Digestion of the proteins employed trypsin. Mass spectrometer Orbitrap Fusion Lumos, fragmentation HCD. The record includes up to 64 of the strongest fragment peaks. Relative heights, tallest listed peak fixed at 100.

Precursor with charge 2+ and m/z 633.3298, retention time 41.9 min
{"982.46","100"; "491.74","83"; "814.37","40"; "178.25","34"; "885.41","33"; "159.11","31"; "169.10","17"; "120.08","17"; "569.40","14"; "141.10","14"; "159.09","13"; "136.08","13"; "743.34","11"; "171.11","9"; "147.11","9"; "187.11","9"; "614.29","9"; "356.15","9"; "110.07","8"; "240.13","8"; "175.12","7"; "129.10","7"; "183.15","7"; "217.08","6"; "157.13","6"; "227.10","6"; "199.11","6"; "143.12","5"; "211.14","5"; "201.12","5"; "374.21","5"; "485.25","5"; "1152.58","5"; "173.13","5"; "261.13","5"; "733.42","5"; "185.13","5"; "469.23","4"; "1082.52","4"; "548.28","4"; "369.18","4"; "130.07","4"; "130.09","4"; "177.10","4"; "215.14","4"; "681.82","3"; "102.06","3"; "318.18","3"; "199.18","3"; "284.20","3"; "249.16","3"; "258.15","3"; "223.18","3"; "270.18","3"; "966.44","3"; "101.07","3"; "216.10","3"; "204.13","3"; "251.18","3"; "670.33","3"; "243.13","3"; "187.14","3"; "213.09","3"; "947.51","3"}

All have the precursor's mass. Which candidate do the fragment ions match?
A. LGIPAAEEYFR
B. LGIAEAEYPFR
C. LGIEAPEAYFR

A, which is LGIPAAEEYFR. b and y ions with a match: 12 for A, 7 for B and 8 for C.

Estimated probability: 99%
Interpreted peaks: 102.06 [imm(E)], 120.08 [imm(F)], 136.08 [imm(Y)], 141.10 [int. PA-CO], 143.12 [a(2)], 169.10 [int. PA], 171.11 [b(2)], 175.12 [y(1)], 183.15 [int. IP-CO], 211.14 [int. IP], 240.13 [int. PAA], 284.20 [b(3)], 369.18 [int. PAAE], 485.25 [y(3)], 491.74 [y(8) 2+], 548.28 [y(9) 2+], 614.29 [y(4)], 743.34 [y(5)], 814.37 [y(6)], 885.41 [y(7)], 982.46 [y(8)], 1152.58 [y(10)]